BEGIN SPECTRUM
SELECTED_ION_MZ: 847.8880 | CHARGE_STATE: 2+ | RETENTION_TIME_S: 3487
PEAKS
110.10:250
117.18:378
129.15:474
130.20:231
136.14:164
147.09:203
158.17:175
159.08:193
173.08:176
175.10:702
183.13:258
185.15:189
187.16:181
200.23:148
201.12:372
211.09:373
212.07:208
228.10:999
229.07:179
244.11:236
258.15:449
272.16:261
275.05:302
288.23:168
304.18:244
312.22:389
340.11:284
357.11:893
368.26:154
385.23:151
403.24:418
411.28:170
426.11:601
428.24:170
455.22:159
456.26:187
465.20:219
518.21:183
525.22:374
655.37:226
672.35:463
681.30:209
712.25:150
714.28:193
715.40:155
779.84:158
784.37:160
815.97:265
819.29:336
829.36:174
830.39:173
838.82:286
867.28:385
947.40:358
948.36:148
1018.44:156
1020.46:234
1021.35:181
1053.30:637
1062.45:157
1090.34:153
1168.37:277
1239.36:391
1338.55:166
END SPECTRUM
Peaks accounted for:
  175.10 y1 +R
  304.18 y2 +E
  403.24 y3 +V
  518.21 y4 +D
  681.30 y5 +Y
  867.28 y6 +W
  1053.30 y8 +GE
  1168.37 y9 +D
  1239.36 y10 +A
  1338.55 y11 +V
  228.10 b2 +VQ
  357.11 b3 +E
  456.26 b4 +V
  385.23 y3-18
  211.09 b2-17
  340.11 b3-17
  200.23 a2
  428.24 a4
  838.82 parent-18^2
  136.14 imm. Y
  159.08 imm. W
Candidate: VQEVADGEWYDVER (secure)
Elemental formula: C74H107N19O27 | Calculated mass: 1693.7584 Da | Error: +1.8 ppm | Intensity explained: 41% | Cleavages seen: 11 of 13 | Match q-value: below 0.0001 | From protein: Uncharacterized protein (SPN3US_0025, G5DEB8) | Protein positions: 103-116 | Protein's organism: Salmonella phage

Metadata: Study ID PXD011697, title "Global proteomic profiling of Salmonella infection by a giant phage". The sample was taken from Salmonella phage SPN3US. Sample details: material: cells; medium: M9CA medium with glucose. The digesting enzyme was trypsin. The mass spectrometer was Orbitrap Fusion Lumos. Low-resolution MS/MS; allow 0.5 m/z on fragment masses.